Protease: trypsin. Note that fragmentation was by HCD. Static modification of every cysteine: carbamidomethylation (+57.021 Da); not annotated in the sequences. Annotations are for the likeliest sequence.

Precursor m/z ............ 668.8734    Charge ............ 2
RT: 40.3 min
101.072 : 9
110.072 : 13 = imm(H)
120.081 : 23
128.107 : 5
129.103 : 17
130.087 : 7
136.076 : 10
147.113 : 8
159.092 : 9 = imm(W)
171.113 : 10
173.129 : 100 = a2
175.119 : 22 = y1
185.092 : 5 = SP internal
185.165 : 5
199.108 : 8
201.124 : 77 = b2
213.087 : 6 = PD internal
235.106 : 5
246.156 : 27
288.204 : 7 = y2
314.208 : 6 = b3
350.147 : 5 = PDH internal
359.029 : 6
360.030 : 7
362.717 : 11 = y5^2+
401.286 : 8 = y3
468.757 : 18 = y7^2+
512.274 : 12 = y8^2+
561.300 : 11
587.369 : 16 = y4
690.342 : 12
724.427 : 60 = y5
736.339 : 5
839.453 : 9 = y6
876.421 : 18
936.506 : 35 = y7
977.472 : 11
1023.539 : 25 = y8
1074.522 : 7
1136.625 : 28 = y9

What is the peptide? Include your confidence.
  TVLSPDHWILR (confidence 99%)
Apparently also in the isolation window: FDPTWESLDAR (2+), giving 246.16 [y2], 561.30 [y5], 690.34 [y6], 876.42 [y7], 977.47 [y8], 1074.52 [y9]